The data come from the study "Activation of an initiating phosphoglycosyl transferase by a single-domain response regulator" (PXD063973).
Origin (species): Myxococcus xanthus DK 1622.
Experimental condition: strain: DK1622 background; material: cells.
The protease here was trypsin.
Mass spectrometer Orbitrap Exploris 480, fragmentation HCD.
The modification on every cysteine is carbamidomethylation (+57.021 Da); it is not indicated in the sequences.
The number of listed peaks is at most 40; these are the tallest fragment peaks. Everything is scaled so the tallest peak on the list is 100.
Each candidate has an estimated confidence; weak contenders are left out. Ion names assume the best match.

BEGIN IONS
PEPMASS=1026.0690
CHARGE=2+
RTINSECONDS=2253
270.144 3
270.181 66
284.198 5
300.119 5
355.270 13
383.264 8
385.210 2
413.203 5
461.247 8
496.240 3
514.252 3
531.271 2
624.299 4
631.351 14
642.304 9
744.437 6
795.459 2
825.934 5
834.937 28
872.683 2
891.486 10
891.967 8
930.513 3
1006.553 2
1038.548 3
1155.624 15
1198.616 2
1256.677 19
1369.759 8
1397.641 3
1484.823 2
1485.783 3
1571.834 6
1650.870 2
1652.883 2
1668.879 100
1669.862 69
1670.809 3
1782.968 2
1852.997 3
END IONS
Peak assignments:
461.247,y4
631.351,y6
744.437,y7
930.513,y8
1155.624,y10
1256.677,y11
1369.759,y12
1571.834,y14
1668.879,y15
834.937,y15^2
891.486,y16^2
1852.997,y17
270.181,b3
383.264,b4
795.459,b8
1650.870,y15-H2O
825.934,y15-H2O^2
1006.553,b10-H2O
355.270,a4
284.198,internal VAL
300.119,internal PSD
413.203,internal LPSD
514.252,internal PSDLT
Peptide call: VVALPSDLTQPWLGLSQAR (very strong)
Molecular formula: C93H151N25O27
Mass error: +1.1 ppm
Bond coverage: 11 of 18
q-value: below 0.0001
Stretches of unproven order: S6-D7, Q10-P11, G14-L15, S16-R19